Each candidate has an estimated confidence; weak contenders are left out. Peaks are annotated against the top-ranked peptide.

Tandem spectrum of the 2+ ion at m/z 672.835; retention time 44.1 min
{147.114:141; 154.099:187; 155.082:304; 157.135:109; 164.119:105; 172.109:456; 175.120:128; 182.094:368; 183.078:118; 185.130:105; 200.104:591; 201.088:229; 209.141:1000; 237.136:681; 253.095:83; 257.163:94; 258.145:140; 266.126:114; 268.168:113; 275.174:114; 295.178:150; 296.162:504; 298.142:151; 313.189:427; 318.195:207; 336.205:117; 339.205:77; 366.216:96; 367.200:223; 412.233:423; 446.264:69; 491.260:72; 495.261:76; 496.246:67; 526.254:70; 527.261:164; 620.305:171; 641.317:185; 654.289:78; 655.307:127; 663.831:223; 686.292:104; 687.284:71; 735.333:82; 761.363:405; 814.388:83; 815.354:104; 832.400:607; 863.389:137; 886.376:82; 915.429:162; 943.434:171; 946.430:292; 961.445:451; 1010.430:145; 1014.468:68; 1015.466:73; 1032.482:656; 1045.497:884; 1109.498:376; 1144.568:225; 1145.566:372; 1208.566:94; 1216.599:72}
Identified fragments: [(147.114, "y1 +K"), (275.174, "y2 +Q"), (412.233, "y3 +H"), (527.261, "y4 +D"), (761.363, "y6 +SF"), (832.400, "y7 +A"), (961.445, "y8 +E"), (1032.482, "y9 +A"), (1145.566, "y10 +L"), (1216.599, "y11 +A"), (200.104, "b2 +QA"), (313.189, "b3 +L"), (257.163, "y2-H2O"), (258.145, "y2-NH3"), (814.388, "y7-H2O"), (943.434, "y8-H2O"), (1014.468, "y9-H2O"), (182.094, "b2-H2O"), (183.078, "b2-NH3"), (295.178, "b3-H2O"), (296.162, "b3-NH3"), (366.216, "b4-H2O"), (367.200, "b4-NH3"), (495.261, "b5-H2O"), (496.246, "b5-NH3"), (915.429, "b9-H2O"), (172.109, "a2"), (663.831, "precursor-H2O^2"), (157.135, "internal AL-CO"), (185.130, "internal AL"), (201.088, "internal AE"), (253.095, "internal DH"), (266.126, "internal HQ"), (1015.466, "y9-H2O isotope")]
Sequence: QALAEASFDHQK, 0.99
Modifications: none; Calculated monoisotopic mass: 1343.6470 Da; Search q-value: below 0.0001; Protein match: T-complex protein 1 subunit beta (Q2F6C2); Neutral mass: 1343.655 Da; Order not fixed by the main ion series: S7-F8

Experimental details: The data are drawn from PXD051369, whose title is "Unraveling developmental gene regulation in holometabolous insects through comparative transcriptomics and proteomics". Taxonomy: Bombyx mori. The protease here was trypsin. The mass spectrometer used was Orbitrap Exploris 480, with HCD as the fragmentation method.